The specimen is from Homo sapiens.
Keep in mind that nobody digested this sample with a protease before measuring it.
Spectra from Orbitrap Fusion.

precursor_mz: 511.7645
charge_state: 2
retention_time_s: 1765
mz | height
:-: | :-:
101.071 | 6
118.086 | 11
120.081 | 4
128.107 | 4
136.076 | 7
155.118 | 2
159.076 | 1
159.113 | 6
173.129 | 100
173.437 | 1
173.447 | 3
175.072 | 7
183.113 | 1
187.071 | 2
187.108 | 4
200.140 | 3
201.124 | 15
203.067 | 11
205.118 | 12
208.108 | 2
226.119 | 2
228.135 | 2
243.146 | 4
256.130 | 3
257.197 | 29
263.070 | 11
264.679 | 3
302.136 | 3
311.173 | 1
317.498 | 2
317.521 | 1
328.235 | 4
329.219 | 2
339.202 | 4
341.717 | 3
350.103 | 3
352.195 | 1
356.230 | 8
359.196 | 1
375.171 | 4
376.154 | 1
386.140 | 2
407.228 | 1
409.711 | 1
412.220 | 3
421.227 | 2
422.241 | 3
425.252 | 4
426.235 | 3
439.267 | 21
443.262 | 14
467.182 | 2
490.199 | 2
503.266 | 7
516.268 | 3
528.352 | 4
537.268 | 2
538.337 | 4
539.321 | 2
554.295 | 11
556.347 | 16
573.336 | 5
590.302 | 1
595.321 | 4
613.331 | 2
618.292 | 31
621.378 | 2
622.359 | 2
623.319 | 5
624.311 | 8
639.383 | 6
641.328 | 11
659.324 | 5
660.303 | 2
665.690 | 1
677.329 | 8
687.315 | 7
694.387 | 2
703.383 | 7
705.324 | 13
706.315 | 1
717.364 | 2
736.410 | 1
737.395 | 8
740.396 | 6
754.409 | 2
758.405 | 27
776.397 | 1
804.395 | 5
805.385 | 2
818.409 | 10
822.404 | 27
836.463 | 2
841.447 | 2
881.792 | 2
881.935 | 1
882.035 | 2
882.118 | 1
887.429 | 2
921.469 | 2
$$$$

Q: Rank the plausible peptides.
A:
  TVKNIM(+15.99)DSV	almost certain, 99%

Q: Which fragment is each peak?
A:
- 118.086: y1
- 205.118: y2
- 467.182: y4
- 822.404: y7
- 921.469: y8
- 201.124: b2
- 329.219: b3
- 443.262: b4
- 556.347: b5
- 703.383: b6
- 352.195: b6(2+)
- 818.409: b7
- 409.711: b7(2+)
- 187.108: y2-18
- 302.136: y3-18
- 516.268: y5-64
- 758.405: y7-64
- 804.395: y7-18
- 805.385: y7-17
- 183.113: b2-18
- 425.252: b4-18
- 426.235: b4-17
- 538.337: b5-18
- 539.321: b5-17
- 639.383: b6-64
- 754.409: b7-64
- 841.447: b8-64
- 887.429: b8-18
- 173.129: a2
- 528.352: a5
- 350.103: int. M(+15.99)DS
- 356.230: int. KNI
- 375.171: int. NIM(+15.99)
- 376.154: int. IM(+15.99)D
- 490.199: int. NIM(+15.99)D
- 503.266: int. KNIM(+15.99)

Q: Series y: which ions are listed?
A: y1, y2, y4, y7 and y8.

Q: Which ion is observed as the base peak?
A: Assignment for m/z 173.129: a2, i.e. the first 2 residues (TV), charge 1+, minus CO.

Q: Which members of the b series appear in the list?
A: b2, b3, b4, b5, b6 and b7.